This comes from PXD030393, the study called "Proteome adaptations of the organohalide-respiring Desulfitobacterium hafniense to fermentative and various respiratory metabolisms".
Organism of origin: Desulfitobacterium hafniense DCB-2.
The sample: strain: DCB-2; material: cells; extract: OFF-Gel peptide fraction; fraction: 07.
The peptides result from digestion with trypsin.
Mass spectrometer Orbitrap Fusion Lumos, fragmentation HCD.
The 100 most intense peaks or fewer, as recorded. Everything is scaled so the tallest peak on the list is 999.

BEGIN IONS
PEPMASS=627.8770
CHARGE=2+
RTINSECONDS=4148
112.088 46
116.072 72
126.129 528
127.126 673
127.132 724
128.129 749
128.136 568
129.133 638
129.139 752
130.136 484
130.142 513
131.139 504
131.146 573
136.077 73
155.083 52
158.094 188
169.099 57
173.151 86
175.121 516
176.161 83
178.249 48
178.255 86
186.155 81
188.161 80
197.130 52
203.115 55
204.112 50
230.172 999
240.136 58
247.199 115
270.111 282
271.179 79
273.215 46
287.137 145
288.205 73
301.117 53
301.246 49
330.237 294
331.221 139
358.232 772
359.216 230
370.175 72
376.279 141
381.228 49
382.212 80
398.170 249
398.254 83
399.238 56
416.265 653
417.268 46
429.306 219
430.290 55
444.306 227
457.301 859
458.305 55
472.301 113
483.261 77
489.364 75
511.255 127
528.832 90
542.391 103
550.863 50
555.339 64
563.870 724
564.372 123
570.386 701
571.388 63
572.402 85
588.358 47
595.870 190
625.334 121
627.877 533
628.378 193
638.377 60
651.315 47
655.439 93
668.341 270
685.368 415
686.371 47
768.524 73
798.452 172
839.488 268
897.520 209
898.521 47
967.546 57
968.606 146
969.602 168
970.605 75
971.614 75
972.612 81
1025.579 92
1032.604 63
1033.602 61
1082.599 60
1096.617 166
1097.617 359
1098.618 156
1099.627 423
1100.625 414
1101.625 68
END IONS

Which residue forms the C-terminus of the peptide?
R (arginine).

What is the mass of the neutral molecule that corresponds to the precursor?
It comes to 1253.739 Da, via (m/z − 1.00728) × 2.

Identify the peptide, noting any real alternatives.
1. (tmt)-QVIPGDQLR - 0.99

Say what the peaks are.
230.172 -> cleaved tag, 457.301 -> b2, 358.232 -> b1, 129.139 -> reporter, 128.129 -> reporter, 127.132 -> reporter, 570.386 -> b3, 127.126 -> reporter, 416.265 -> y3, 129.133 -> reporter, 131.146 -> reporter, 128.136 -> reporter, 627.877 -> precursor^2, 126.129 -> reporter, 175.121 -> y1, 130.142 -> reporter, 131.139 -> reporter, 130.136 -> reporter, 685.368 -> y6, 330.237 -> a1, 270.111 -> int(PGD), 668.341 -> y6-NH3, 839.488 -> b6, 398.170 -> int(PGDQ), 429.306 -> a2, 897.520 -> y8, 628.378 -> precursor^2+i, 158.094 -> y1-NH3, 798.452 -> y7, 511.255 -> int(PGDQL), 542.391 -> a3, 398.254 -> y3-H2O, 271.179 -> y2-NH3, 288.205 -> y2, 571.388 -> b3+i, 967.546 -> b7, 399.238 -> y3-NH3, 458.305 -> b2+i, 301.117 -> int(GDQ), 155.083 -> int(PG), 686.371 -> y6+i, 898.521 -> y8+i, 417.268 -> y3+i, 112.088 -> R-NH3 immonium

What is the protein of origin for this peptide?
3-hydroxyacyl-[acyl-carrier-protein] dehydratase FabZ (fabZ, B8FZ01), residues 96 to 104.

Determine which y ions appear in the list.
y1, y2, y3, y6, y7 and y8.

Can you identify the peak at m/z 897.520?
Ion: y8. m/z: 897.520. Corresponds to the last 8 residues (VIPGDQLR), charge 1+.